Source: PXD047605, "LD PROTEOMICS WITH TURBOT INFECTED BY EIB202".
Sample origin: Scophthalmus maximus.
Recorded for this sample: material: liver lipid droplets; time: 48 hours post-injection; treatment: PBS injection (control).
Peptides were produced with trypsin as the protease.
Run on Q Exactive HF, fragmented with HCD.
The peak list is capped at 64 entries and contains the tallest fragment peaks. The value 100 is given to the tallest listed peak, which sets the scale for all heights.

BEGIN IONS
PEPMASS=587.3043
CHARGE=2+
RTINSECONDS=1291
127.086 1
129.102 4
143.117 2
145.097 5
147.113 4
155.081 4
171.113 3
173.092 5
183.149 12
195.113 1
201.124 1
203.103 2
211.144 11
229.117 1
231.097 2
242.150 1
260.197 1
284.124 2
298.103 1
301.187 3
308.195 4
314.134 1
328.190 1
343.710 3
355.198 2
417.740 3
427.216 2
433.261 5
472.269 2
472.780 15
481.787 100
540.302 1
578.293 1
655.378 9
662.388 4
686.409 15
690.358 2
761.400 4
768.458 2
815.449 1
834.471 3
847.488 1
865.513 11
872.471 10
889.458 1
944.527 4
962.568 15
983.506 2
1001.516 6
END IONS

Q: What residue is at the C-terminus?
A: Lysine (K).

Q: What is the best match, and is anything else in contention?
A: ATEGEPTDLIK, probability 99%

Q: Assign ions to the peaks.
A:
686.409,y6
872.471,y8
1001.516,y9
173.092,b2
145.097,a2
155.081,b2-H2O
129.102,y1-H2O
147.113,y1
343.710,y6^2
284.124,b3-H2O
427.216,PTDL internal
983.506,y9-H2O
540.302,PTDLI internal
314.134,PTD internal
260.197,y2
578.293,prec-H2O^2
815.449,y7